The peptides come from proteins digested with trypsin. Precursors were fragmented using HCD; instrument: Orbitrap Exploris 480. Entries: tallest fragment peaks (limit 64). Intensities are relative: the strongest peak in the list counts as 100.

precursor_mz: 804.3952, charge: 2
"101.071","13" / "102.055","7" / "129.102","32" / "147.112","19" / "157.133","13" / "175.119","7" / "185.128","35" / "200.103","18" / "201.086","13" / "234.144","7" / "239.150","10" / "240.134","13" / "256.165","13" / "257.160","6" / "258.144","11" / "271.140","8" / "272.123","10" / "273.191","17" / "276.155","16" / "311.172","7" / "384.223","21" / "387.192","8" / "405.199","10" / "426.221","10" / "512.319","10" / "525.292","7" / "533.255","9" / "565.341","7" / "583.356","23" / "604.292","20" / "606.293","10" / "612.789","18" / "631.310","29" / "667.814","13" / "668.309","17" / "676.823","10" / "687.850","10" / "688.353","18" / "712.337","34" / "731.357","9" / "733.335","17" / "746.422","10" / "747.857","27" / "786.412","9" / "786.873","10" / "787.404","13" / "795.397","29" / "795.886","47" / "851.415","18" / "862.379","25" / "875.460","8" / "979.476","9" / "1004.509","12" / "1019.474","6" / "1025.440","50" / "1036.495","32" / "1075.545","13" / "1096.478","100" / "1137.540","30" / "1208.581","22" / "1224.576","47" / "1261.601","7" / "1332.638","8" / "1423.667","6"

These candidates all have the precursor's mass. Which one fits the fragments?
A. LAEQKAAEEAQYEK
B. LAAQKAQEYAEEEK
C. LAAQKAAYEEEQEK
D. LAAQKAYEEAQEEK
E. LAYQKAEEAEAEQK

The answer is D, LAAQKAYEEAQEEK.

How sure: 0.90
Fragment ions: 147.112 -> y1, 276.155 -> y2, 405.199 -> y3, 533.255 -> y4, 604.292 -> y5, 733.335 -> y6, 862.379 -> y7, 1025.440 -> y8, 1096.478 -> y9, 1224.576 -> y10, 612.789 -> y10++, 676.823 -> y11++, 1423.667 -> y12, 712.337 -> y12++, 747.857 -> y13++, 185.128 -> b2, 256.165 -> b3, 384.223 -> b4, 512.319 -> b5, 583.356 -> b6, 746.422 -> b7, 875.460 -> b8, 1004.509 -> b9, 1075.545 -> b10, 1332.638 -> b12, 129.102 -> y1-H2O, 258.144 -> y2-H2O, 667.814 -> y11-H2O++, 668.309 -> y11-NH3++, 565.341 -> b6-H2O, 157.133 -> a2, 795.397 -> p-H2O++, 795.886 -> p-NH3++, 200.103 -> internal AQ, 257.160 -> internal QK, 271.140 -> internal AAQ, 101.071 -> Imm-Q, 102.055 -> Imm-E
Probably co-isolated: EAAEATGQYYVNHR/2 at m/z 804.87, with 175.119 -> y1, 201.086 -> b2, 272.123 -> b3, 426.221 -> y3, 525.292 -> y4, 688.353 -> y5, 851.415 -> y6, 979.476 -> y7, 1036.495 -> y8, 1137.540 -> y9, 1208.581 -> y10